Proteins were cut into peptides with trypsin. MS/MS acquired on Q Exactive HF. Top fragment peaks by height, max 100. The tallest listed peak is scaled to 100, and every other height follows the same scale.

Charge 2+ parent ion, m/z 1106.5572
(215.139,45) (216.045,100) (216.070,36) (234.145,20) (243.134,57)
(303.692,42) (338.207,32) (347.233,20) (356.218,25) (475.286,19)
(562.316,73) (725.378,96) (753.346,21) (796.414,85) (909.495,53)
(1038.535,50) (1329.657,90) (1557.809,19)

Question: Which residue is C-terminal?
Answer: K (lysine).

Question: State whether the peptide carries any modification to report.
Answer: No.

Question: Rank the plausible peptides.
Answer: ELLANNDIYQEIAYSQLSK
Assignment confidence: very strong, 99%

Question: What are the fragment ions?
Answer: 215.139 a2, 234.145 y2, 243.134 b2, 338.207 b3-H2O, 347.233 y3, 356.218 b3, 475.286 y4, 562.316 y5, 725.378 y6, 753.346 b7-NH3, 796.414 y7, 909.495 y8, 1038.535 y9, 1329.657 y11

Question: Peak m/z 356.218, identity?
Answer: Peak m/z 356.218 -> b3: the first 3 residues (ELL), charge 1+.

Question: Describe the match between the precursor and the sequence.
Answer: The calculated m/z comes out at 1106.5602, for an error of -2.7 ppm.

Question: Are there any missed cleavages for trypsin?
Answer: Missed cleavages: none.

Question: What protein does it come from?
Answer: ABC transporter ATP-binding protein (IGS65_003585, A0AAX1K4C0), residues 575 to 593.